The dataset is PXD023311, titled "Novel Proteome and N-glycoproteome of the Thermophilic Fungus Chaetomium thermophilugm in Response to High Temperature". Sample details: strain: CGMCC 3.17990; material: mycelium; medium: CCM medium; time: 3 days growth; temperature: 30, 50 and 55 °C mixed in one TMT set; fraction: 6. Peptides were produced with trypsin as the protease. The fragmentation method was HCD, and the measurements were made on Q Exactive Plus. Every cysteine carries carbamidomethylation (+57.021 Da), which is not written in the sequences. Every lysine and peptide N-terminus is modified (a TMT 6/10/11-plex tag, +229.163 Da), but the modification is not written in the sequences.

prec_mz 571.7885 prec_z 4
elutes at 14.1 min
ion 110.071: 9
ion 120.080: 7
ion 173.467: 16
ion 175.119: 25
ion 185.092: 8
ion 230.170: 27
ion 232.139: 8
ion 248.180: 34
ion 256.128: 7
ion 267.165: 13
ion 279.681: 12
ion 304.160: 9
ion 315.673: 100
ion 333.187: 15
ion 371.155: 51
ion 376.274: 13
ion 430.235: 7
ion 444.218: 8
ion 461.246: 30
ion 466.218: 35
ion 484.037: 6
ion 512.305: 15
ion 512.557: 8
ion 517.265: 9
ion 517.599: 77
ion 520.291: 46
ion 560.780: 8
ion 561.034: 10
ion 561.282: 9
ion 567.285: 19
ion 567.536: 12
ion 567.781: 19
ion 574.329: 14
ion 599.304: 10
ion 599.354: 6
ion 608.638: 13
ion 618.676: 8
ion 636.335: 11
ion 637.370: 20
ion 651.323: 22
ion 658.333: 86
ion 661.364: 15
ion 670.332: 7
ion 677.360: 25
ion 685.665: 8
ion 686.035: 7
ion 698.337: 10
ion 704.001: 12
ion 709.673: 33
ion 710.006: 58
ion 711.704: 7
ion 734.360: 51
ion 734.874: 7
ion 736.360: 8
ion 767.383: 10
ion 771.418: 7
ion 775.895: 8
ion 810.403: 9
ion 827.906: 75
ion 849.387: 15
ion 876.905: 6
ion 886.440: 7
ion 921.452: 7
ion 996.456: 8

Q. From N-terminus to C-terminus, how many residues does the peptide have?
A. It contains 15 residues.

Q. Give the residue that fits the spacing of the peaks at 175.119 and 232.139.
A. The distance between the peaks is 57.020, which fits the residue mass of glycine (G), 57.021.

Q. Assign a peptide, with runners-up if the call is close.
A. REDGEDKFDCIQTGR
Reliability: 99%

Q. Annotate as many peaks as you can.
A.
120.080,imm F
175.119,y1
230.170,whole tag
232.139,y2
315.673,b3^2
333.187,y3
430.235,b7^3
444.218,y4-NH3
461.246,y4
466.218,b6^2
517.599,b9^3
567.285,prec-H2O^4
567.536,prec-NH3^4
567.781,prec-NH3^4 M+1
574.329,y5
608.638,b11^3
636.335,b7-NH3^2
651.323,b12^3
670.332,b4-NH3
677.360,y9^2
734.360,y6
734.874,y10^2
767.383,b9-NH3^2
775.895,b9^2
827.906,y12^2
849.387,y7
876.905,y13-NH3^2
996.456,y8

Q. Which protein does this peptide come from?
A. Monopolin complex subunit Csm1/Pcs1 C-terminal domain-containing protein (CTHT_0034220, G0S653, Chaetomium thermophilum), residues 398 to 412.

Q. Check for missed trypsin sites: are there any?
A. 2, after R1 and K7.

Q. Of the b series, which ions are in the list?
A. b3, b6, b7, b9, b11 and b12.